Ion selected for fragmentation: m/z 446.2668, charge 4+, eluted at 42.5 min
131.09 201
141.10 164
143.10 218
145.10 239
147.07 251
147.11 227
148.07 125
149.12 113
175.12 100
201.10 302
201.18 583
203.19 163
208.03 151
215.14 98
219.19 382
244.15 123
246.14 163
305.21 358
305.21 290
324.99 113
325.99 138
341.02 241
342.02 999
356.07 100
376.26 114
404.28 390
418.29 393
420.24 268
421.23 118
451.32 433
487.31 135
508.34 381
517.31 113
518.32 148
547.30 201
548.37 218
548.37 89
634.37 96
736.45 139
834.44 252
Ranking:
1. (+304.21)-VTEAEIVPMGK(+304.21) (probable)
Mods: an iTRAQ 8-plex tag on the N-terminus and an iTRAQ 8-plex tag on K11 | Chemical formula: C65[13C]14H136N18[15N]2O23S | Calculated mass: 1781.0218 Da | Explained intensity: 21% | Bonds covered: 5 of 10 | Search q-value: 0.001 | From protein: Filamin-B (FLNB, O75369) | Location: 2140-2150 | Order taken from the database: T2-E3, A4-E5, I6-M9
Labelled peaks: 305.21 [tag ion] | 404.28 [b_1] | 451.32 [y_1] | 487.31 [b_2-H2O] | 508.34 [y_2] | 634.37 [b_3] | 834.44 [b_5]

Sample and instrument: The sample analysed here came from Homo sapiens. Sample conditions: strain: Calu-3; material: cells. Protease for the digest: trypsin. The instrument used was TripleTOF 5600.